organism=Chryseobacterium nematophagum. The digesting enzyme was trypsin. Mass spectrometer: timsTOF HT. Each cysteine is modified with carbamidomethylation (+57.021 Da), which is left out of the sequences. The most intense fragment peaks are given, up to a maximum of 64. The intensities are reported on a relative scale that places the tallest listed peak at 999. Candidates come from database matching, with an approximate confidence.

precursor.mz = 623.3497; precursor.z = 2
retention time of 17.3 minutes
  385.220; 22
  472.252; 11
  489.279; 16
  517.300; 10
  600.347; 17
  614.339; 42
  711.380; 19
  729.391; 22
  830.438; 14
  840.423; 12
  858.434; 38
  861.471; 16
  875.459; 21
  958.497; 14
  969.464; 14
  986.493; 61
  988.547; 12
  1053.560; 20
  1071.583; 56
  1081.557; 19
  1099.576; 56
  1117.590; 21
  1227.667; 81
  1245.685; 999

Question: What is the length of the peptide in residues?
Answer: Its length is 10 residues.

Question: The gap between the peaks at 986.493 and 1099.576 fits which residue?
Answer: The step is 113.083; leucine or isoleucine (L/I) has residue mass 113.084 and matches it.

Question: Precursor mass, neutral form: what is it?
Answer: Evaluating 2 × (m/z − 1.00728) gives 1244.685 Da.

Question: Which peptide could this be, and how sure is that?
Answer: RLDSKEEQLK - 0.99

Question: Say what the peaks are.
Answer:
385.220,b3
472.252,b4
517.300,y4
600.347,b5
614.339,parent-H2O++
711.380,b6-H2O
729.391,b6
830.438,a7
840.423,b7-H2O
858.434,b7
861.471,y7
958.497,a8
969.464,b8-NH3
986.493,b8
1071.583,a9
1081.557,b9-H2O
1099.576,b9
1245.685,parent